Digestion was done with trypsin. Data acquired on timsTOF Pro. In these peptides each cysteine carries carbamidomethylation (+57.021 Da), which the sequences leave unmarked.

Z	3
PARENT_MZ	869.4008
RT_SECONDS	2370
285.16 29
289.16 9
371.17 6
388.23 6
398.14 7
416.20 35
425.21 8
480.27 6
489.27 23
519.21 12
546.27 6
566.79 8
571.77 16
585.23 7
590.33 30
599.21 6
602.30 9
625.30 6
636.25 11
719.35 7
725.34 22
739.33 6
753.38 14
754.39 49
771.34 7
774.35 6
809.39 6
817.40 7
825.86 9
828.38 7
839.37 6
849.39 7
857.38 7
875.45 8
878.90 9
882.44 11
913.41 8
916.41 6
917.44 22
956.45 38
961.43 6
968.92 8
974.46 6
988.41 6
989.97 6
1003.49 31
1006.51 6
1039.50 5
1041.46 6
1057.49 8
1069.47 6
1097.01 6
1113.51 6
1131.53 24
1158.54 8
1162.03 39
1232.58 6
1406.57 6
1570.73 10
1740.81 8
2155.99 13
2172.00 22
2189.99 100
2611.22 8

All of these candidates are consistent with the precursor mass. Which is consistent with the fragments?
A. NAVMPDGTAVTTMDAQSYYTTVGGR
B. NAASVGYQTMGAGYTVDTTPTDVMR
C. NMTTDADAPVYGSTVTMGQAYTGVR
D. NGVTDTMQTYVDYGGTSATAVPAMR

A (NAVMPDGTAVTTMDAQSYYTTVGGR).

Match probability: 99%
Matched peaks: b3 285.16, y3 289.16, y4 388.23, b4 416.20, y5 489.27, y6 590.33, y7 753.38, y15(2+) 825.86, b9-18 839.37, b9 857.38, b10 956.45, y19(2+) 989.97, y9 1003.49, b11-18 1039.50, b11 1057.49, y10 1131.53, b12 1158.54